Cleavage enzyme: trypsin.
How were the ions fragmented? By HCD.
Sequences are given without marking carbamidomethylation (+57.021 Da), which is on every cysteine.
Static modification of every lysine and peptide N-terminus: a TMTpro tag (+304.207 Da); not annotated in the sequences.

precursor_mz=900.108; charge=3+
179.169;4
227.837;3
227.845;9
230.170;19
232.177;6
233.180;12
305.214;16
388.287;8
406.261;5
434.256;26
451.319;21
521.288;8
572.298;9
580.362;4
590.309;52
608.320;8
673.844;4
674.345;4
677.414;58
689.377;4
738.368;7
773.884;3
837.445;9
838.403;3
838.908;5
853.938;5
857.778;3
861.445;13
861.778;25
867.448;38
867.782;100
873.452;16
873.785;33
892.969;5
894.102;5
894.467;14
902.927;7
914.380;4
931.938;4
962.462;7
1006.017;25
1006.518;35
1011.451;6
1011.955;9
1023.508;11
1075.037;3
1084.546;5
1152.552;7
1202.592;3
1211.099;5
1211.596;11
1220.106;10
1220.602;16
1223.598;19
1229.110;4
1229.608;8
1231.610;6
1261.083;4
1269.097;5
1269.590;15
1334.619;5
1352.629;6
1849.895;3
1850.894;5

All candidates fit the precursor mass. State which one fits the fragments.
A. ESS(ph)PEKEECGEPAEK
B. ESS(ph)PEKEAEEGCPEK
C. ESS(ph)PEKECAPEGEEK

Answer: B

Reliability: secure
Annotated peaks:
tag ion 305.214
a1 406.261
b1 434.256
y1 451.319
b2 521.288
y2 580.362
b3-H3PO4 590.309
b6(2+) 673.844
b6(2+) 13C 674.345
y3 677.414
b7-H3PO4(2+) 689.377
b7(2+) 738.368
b8(2+) 773.884
y4 837.445
b9(2+) 838.403
b9(2+) 13C 838.908
b10-H3PO4(2+) 853.938
p-H3PO4(3+) 867.448
p-H3PO4(3+) 13C 867.782
y10(2+) 892.969
p-H2O(3+) 894.102
y5 894.467
b10(2+) 902.927
b5 914.380
b12-H3PO4(2+) 962.462
y12(2+) 1006.017
y12(2+) 13C 1006.518
b12(2+) 1011.451
b12(2+) 13C 1011.955
y6 1023.508
y7 1152.552
y8 1223.598
y9-H2O 1334.619
y9 1352.629